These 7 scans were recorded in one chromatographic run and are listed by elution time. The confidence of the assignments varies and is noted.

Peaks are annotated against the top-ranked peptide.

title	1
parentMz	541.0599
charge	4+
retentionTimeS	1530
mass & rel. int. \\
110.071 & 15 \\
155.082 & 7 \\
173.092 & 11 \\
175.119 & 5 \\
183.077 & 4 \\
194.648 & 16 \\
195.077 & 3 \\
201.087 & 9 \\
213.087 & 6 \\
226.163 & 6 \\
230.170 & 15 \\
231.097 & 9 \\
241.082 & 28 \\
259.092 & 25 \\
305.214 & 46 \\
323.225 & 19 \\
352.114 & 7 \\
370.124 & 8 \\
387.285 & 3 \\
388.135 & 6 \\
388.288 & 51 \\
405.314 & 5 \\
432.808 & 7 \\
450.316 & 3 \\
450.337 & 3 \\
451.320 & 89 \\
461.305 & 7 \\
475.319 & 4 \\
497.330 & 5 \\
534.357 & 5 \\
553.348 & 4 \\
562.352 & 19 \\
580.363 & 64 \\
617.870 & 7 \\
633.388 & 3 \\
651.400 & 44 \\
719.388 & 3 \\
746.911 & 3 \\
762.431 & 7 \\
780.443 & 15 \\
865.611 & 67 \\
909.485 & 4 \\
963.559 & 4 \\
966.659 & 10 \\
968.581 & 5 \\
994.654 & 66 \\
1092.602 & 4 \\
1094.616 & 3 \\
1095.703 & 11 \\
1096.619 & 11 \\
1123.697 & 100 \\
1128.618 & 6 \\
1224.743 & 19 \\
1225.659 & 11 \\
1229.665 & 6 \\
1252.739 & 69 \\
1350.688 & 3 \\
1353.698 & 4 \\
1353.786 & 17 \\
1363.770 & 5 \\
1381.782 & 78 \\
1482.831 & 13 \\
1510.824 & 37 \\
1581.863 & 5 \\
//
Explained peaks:
451.320  y1
226.163  y1 2+
580.363  y2
651.400  y3
780.443  y4
909.485  y5
865.611  b2
994.654  b3
1123.697  b4
562.352  b4 2+
1252.739  b5
1381.782  b6
1510.824  b7
1581.863  b8
633.388  y3-H2O
762.431  y4-H2O
553.348  b4-H2O 2+
617.870  b5-H2O 2+
1363.770  b6-H2O
746.911  b7-H2O 2+
405.314  a1
966.659  a3
1095.703  a4
1224.743  a5
1353.786  a6
1482.831  a7
173.092  int(EA-CO)
183.077  int(EA-H2O)
201.087  int(EA)
231.097  int(EE-CO)
241.082  int(EE-H2O)
259.092  int(EE)
370.124  int(EEE-H2O)
388.135  int(EEE)
305.214  whole tag
Interpretation: K[TMTpro]K[TMTpro]EEEEEAEK[TMTpro] (good)
Elemental formula: C75[13C]21H160N16[15N]6O32
Calculated monoisotopic mass: 2160.2096 Da
Bonds covered: 8 of 9
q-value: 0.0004
Precursor neutral mass: 2160.210 Da
Order not fixed by the main ion series: none

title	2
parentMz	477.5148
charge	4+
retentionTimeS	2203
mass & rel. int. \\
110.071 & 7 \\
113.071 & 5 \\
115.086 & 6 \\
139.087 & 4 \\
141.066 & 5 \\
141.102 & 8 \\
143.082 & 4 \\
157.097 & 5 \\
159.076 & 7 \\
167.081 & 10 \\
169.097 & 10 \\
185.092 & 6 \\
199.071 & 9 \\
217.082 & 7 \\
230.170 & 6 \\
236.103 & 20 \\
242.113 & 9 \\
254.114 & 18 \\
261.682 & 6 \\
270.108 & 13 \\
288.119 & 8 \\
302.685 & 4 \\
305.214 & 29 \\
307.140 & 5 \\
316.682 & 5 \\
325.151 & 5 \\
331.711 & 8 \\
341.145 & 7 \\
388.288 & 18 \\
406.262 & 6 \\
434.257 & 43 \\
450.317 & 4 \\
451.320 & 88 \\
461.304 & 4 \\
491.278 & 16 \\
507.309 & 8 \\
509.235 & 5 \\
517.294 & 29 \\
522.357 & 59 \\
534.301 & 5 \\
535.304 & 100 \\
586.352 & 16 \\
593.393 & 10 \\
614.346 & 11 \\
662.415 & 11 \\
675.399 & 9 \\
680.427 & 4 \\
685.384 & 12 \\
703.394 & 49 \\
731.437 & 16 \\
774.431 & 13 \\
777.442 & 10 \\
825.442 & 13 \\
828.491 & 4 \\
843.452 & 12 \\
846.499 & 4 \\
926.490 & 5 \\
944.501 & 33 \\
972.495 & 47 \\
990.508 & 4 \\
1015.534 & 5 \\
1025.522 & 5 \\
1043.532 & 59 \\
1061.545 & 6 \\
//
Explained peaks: no assignments
Interpretation: unidentified
Precursor neutral mass: 1906.030 Da

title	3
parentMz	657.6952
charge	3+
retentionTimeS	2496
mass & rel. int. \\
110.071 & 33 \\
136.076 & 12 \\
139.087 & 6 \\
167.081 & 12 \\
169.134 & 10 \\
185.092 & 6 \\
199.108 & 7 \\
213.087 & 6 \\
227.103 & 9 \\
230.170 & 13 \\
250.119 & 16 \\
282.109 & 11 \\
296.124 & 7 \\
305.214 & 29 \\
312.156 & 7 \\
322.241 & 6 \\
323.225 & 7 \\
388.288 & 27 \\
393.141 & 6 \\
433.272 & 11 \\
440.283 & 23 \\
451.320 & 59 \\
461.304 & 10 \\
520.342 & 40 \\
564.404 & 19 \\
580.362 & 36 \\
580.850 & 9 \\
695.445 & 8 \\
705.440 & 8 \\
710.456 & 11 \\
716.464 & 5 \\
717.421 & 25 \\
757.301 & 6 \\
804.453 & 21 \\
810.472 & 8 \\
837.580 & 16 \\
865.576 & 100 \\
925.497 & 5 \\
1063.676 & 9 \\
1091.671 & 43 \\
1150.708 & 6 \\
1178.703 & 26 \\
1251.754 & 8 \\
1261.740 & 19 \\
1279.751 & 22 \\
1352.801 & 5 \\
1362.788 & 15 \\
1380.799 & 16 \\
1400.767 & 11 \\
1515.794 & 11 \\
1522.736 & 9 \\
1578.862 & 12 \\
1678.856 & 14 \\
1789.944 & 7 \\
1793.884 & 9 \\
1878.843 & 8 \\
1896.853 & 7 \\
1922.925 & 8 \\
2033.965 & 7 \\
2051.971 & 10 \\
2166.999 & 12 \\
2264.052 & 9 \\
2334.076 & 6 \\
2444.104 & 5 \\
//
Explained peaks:
451.320  y1
564.404  y2
695.445  y3
810.472  y4
925.497  y5
520.342  b2
716.464  b4
305.214  whole tag
Interpretation: SK[TMTpro]PVDGGTDDMIK[TMTpro] (good)
Elemental formula: C72[13C]14H145N17[15N]4O28S
Calculated monoisotopic mass: 1970.0640 Da
Bonds covered: 7 of 12
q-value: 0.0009
Precursor neutral mass: 1970.064 Da
Order not fixed by the main ion series: S1-K2, P3-V4, D5-T8

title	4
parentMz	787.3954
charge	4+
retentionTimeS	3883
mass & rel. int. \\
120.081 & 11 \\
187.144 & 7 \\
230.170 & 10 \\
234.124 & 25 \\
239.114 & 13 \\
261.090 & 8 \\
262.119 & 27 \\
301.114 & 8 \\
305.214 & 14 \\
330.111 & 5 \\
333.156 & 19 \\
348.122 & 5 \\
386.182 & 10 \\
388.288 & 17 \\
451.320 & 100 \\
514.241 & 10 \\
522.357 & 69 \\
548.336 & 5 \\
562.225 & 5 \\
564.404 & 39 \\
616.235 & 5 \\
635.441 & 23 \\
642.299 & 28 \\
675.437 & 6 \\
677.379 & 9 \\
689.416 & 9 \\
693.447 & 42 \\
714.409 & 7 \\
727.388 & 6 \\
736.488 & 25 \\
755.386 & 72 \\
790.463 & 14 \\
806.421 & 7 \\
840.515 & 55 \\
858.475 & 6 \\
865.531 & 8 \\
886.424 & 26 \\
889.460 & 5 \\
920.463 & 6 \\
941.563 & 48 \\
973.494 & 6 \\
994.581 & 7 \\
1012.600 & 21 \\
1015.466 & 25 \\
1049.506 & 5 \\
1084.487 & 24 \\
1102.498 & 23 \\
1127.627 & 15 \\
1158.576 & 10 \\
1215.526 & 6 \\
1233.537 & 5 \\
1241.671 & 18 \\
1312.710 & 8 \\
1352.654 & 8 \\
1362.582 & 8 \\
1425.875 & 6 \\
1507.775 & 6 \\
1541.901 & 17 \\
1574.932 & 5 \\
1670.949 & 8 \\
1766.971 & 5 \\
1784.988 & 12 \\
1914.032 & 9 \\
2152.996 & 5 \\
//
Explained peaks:
451.320  y1
522.357  y2
635.441  y3
736.488  y4
865.531  y5
994.581  y6
1541.901  y8
1670.949  y9
1784.988  y10
1914.032  y11
239.114  b2
386.182  b3
514.241  b4
642.299  b5
755.386  b6
886.424  b7
1015.466  b8
1102.498  b9
1233.537  b10
1362.582  b11
2152.996  b15
1766.971  y10-H2O
1084.487  b9-H2O
1215.526  b10-H2O
727.388  a6
261.090  int(ME)
330.111  int(MES-H2O)
348.122  int(MES)
548.336  int(DK[TMTpro])
677.379  int(EDK[TMTpro])
806.421  int(EDK[TMTpro]E)
120.081  imm. F
305.214  whole tag
Interpretation: THFQQLMESMENEDK[TMTpro]EETLAK[TMTpro] (firm)
Elemental formula: C122[13C]14H218N30[15N]4O46S2
Calculated monoisotopic mass: 3145.5557 Da
Bonds covered: 18 of 20
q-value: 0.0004
Precursor neutral mass: 3145.552 Da
Order not fixed by the main ion series: T1-H2, D14-K15

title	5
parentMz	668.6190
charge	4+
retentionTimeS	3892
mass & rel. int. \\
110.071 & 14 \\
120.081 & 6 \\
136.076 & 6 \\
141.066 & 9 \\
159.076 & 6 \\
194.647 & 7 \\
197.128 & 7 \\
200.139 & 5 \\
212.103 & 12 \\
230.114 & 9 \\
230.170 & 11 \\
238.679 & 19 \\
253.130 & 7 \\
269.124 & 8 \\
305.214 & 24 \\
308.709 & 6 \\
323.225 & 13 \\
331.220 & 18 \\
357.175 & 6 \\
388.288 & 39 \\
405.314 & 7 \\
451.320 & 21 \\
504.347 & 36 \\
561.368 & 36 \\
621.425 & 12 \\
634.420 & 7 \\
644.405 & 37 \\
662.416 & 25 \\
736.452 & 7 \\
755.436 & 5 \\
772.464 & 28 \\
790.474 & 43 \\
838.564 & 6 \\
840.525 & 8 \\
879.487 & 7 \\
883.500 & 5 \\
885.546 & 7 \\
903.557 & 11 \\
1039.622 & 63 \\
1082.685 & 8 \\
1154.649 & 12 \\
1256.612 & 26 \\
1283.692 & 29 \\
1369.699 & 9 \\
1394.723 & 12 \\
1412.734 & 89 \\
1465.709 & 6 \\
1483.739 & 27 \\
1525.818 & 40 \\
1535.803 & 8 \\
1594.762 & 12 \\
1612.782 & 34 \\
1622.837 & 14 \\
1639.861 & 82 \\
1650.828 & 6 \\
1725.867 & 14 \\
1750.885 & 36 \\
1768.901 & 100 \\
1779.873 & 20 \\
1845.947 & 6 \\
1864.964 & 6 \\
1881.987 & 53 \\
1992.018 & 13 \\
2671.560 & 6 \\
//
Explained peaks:
451.320  y1
621.425  y3
736.452  y4
1039.622  y6
1154.649  y7
1283.692  y8
1412.734  y9
1525.818  y10
1639.861  y11
1768.901  y12
1881.987  y13
504.347  b2
561.368  b3
662.416  b4
790.474  b5
903.557  b6
1394.723  y9-H2O
1622.837  y11-NH3
1750.885  y12-H2O
1864.964  y13-NH3
644.405  b4-H2O
772.464  b5-H2O
885.546  b6-H2O
405.314  a1
634.420  a4
141.066  int(GT-H2O)
159.076  int(GT)
212.103  int(TQ-H2O)
230.114  int(TQ)
357.175  int(IEN)
120.081  imm. F
305.214  whole tag
Interpretation: K[TMTpro]AGTQIENIEEDFRDGLK[TMTpro] (good); [TMTpro]-KAGTQIENIEEDFRDGLK[TMTpro] (speculative)
Too few site-determining ions to place the modification firmly.
Elemental formula: C104[13C]14H193N27[15N]4O38
Calculated monoisotopic mass: 2670.4474 Da
Bonds covered: 14 of 17
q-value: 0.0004
Precursor neutral mass: 2670.447 Da
Order not fixed by the main ion series: K1-A2, F13-R14, G16-L17

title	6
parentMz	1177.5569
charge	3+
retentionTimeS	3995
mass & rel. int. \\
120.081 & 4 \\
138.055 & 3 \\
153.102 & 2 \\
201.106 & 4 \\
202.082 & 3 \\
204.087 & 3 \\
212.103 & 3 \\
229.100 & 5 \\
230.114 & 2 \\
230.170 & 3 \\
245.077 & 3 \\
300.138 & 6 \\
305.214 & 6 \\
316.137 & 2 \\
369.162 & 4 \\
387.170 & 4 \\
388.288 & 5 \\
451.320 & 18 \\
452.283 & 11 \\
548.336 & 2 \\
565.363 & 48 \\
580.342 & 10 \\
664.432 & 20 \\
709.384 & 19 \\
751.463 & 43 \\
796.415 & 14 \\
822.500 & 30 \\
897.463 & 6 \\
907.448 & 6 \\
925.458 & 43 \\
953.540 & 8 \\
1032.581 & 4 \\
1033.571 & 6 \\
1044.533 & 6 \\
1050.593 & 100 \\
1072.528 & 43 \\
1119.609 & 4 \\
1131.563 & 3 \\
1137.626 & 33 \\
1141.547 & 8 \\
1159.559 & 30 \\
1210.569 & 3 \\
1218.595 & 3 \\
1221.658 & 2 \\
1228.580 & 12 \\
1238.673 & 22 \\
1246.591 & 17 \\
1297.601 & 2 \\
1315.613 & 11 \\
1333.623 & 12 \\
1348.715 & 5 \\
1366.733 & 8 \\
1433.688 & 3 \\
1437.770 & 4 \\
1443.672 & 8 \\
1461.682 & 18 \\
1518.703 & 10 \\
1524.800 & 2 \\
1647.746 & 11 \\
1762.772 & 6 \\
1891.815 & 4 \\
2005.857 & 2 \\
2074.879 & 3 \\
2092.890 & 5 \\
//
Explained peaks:
451.320  y1
565.363  y2
664.432  y3
751.463  y4
822.500  y5
953.540  y6
1050.593  y7
1137.626  y8
1238.673  y9
1366.733  y10
1437.770  y11
1524.800  y12
452.283  b1
580.342  b2
709.384  b3
796.415  b4
925.458  b5
1072.528  b6
1159.559  b7
1246.591  b8
1333.623  b9
1461.682  b10
1518.703  b11
1647.746  b12
1762.772  b13
1891.815  b14
2005.857  b15
2092.890  b16
548.336  y2-NH3
1032.581  y7-H2O
1033.571  y7-NH3
1119.609  y8-H2O
1221.658  y9-NH3
1348.715  y10-H2O
907.448  b5-H2O
1141.547  b7-H2O
1228.580  b8-H2O
1315.613  b9-H2O
1443.672  b10-H2O
2074.879  b16-H2O
897.463  a5
1044.533  a6
1131.563  a7
1218.595  a8
1433.688  a10
201.106  int(PM-CO)
202.082  int(NS)
212.103  int(QT-H2O)
229.100  int(PM)
230.114  int(QT)
245.077  int(ED)
300.138  int(PMA)
387.170  int(SPMA)
120.081  imm. F
305.214  whole tag
Interpretation: [TMTpro]-FQESEFSSSQGEDENSAQTSPMASVNK[TMTpro] with an M+1 precursor (firm)
Elemental formula: C135[13C]14H231N35[15N]4O57S
Calculated monoisotopic mass: 3528.6448 Da
Bonds covered: 26 of 26
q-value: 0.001
Precursor neutral mass: 3529.649 Da (M+1 peak)
Order not fixed by the main ion series: none

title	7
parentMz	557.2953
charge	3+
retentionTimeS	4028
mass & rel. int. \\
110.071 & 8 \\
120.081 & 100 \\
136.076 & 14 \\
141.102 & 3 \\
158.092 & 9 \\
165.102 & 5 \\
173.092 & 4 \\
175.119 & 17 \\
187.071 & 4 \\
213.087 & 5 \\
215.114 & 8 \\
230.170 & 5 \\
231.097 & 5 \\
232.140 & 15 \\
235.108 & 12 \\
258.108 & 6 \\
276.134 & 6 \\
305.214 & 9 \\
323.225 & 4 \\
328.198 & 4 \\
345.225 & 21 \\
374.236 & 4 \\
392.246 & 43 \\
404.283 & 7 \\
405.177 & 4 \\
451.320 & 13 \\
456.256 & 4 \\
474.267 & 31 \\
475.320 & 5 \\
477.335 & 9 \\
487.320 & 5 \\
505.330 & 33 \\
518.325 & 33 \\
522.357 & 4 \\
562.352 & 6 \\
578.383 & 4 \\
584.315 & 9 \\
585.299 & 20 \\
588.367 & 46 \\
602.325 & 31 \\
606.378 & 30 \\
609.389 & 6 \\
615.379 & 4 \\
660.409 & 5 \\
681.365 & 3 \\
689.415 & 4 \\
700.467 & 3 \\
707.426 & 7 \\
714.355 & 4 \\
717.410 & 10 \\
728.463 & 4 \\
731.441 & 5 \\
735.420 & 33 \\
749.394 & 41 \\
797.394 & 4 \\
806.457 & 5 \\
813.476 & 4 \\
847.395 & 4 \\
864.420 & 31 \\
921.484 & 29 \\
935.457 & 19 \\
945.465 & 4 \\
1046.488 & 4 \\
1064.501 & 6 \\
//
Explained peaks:
175.119  y1
232.140  y2
345.225  y3
474.267  y4
602.325  y5
749.394  y6
864.420  y7
935.457  y8
1064.501  y9
392.246  b1
505.330  b2
606.378  b3
735.420  b4
806.457  b5
921.484  b6
158.092  y1-NH3
215.114  y2-NH3
328.198  y3-NH3
456.256  y4-H2O
584.315  y5-H2O
585.299  y5-NH3
847.395  y7-NH3
1046.488  y9-H2O
487.320  b2-H2O
588.367  b3-H2O
717.410  b4-H2O
477.335  a2
578.383  a3
707.426  a4
187.071  int(AD)
213.087  int(TE-H2O)
231.097  int(TE)
258.108  int(QE)
276.134  int(FQ)
405.177  int(FQE)
120.081  imm. F
305.214  whole tag
Interpretation: [TMTpro]-SLTEADFQELGR (firm)
Elemental formula: C66[13C]7H117N17[15N]2O25
Calculated monoisotopic mass: 1668.8644 Da
Bonds covered: 11 of 11
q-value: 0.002
Precursor neutral mass: 1668.864 Da
Order not fixed by the main ion series: none

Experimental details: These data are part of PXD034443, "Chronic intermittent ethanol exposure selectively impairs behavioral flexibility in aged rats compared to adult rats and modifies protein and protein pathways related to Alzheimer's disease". Sample origin: Rattus norvegicus. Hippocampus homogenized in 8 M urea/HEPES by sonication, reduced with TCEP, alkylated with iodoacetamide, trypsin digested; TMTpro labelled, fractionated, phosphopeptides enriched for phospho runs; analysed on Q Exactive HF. Conditions of this sample: material: hippocampus; time: young adult (8 weeks old at start); tmt mix: ethanol gavage and water gavage rats; fraction: 16. Peptides were produced with trypsin as the protease. The mass spectrometer used for acquisition was Q Exactive HF.